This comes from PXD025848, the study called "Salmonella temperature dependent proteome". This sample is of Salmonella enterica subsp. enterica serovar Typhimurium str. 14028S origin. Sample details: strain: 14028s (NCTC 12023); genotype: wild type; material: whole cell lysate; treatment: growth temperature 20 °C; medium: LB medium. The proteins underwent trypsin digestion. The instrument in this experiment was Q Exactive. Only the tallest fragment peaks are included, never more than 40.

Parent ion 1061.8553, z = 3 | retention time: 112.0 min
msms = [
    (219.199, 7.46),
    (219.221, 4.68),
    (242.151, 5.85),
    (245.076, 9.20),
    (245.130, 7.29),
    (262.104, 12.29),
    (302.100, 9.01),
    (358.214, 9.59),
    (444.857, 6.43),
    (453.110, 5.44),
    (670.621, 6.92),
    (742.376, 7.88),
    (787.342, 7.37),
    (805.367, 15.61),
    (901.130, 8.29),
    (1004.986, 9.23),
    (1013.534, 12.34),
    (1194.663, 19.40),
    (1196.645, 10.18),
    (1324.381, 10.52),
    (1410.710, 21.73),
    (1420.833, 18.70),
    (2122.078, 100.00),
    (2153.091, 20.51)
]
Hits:
1) LQQAEQRVQILLSDNEEASPEPFIADNE (60%)
2) something unlisted (40%)
Ion assignments: 2153.091 is b19+ | 1194.663 is b10+ | 1420.833 is b12+ | 262.104 is y2+ | 358.214 is int(PFI) | 245.076 is y2-NH3+ | 242.151 is b2+